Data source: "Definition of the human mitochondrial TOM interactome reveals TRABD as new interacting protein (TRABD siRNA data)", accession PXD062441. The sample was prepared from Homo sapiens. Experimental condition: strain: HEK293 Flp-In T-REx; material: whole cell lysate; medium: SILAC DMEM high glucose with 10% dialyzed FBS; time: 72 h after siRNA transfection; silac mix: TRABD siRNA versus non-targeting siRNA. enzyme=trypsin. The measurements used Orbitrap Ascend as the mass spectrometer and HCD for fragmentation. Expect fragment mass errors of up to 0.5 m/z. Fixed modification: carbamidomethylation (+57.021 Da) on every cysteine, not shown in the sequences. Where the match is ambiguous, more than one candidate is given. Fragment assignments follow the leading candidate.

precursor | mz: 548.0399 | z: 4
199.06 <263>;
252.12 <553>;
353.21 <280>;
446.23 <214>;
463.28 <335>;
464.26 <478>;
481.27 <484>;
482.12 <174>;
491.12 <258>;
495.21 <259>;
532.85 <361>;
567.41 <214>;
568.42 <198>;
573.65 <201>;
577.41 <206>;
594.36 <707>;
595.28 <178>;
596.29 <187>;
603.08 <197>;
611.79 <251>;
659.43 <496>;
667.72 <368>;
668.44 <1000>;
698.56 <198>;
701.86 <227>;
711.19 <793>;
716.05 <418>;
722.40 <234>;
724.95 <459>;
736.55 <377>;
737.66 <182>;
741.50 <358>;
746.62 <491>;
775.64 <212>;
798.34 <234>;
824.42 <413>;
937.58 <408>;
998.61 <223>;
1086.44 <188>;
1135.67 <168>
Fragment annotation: 252.12 [y2]; 353.21 [y3]; 481.27 [y4]; 594.36 [y5]; 741.50 [y6]; 998.61 [y9]; 1135.67 [y10]; 746.62 [y13²⁺]; 567.41 [b5]; 596.29 [b10²⁺]; 668.44 [b12²⁺]; 446.23 [b12³⁺]; 724.95 [b13²⁺]; 798.34 [b14²⁺]; 532.85 [b14³⁺]; 577.41 [y5-NH3]; 659.43 [b12-H2O²⁺]; 716.05 [b13-H2O²⁺]; 482.12 [y4 13C]; 595.28 [y5 13C]
Shortlist: {"LK[Label:13C(6)15N(2)]GEMMDLQHGSLFLQTPK[Label:13C(6)15N(2)]": "99%"}
Mods: a heavy SILAC label on K2 and a heavy SILAC label on K19
Formula: C84[13C]12H157N21[15N]4O28S2
Theoretical neutral mass: 2188.1355 Da
Precursor mass error: -2.3 ppm
Share of listed intensity explained: 55%
Bond coverage: 10 of 18
From protein: L-lactate dehydrogenase B chain (LDHB, P07195)
Organism: Homo sapiens
Measured neutral mass: 2188.130 Da